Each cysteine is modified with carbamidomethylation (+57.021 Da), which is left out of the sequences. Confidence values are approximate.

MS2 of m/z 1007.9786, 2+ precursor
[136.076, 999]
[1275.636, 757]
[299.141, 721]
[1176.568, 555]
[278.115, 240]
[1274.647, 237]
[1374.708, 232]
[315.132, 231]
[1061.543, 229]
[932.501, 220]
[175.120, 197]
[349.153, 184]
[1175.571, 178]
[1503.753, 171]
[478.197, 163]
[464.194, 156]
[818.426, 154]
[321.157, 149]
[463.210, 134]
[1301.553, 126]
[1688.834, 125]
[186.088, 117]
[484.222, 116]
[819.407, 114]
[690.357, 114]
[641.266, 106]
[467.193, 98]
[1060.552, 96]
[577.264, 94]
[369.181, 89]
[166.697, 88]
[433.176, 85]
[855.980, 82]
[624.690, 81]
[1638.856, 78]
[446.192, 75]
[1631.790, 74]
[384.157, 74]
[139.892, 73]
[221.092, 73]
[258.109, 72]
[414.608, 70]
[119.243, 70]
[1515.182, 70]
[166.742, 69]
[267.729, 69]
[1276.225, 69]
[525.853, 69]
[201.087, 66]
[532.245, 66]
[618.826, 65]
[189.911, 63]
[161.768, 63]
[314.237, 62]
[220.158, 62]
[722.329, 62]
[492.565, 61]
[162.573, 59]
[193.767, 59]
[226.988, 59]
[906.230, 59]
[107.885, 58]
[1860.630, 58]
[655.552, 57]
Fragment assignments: y1 = 175.120, y3 = 464.194, y5 = 690.357, y6 = 819.407, y7 = 932.501, y8 = 1061.543, y9 = 1176.568, y10 = 1275.636, y11 = 1374.708, y12 = 1503.753, y14 = 1631.790, y15 = 1688.834, b3 = 384.157, b6 = 641.266, b7-H2O = 722.329, a2 = 299.141, internal GGA = 186.088, internal AE = 201.087, internal YG = 221.092, internal GAE = 258.109, internal YGG = 278.115, internal GGAE = 315.132, internal YGGA = 349.153, imm(Y) = 136.076
Assignment: YYGGAEVVDEIELLCQ(+0.98)R
Est. probability: 0.99
Modifications: deamidation on Q16; Molecular formula: C88H135N21O31S; Precursor error: +3.6 ppm; Explained intensity: 63%; Protein: Serine hydroxymethyltransferase, mitochondrial (SHMT2, P34897); Precursor neutral mass: 2013.943 Da; Order taken from the database: G4-A5, C15-Q16

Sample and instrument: The origin of the sample is Homo sapiens. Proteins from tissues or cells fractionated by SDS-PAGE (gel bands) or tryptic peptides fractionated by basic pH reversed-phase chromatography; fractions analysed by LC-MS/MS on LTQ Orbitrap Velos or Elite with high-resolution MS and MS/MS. Recorded for this sample: clinical group: histologically normal; time: adult; material: liver; extract: basic reversed-phase peptide fractionation; method: basic reversed-phase fractionation, LTQ Orbitrap Velos; fraction: 03. The proteins were cleaved with trypsin. Fragmentation technique: HCD.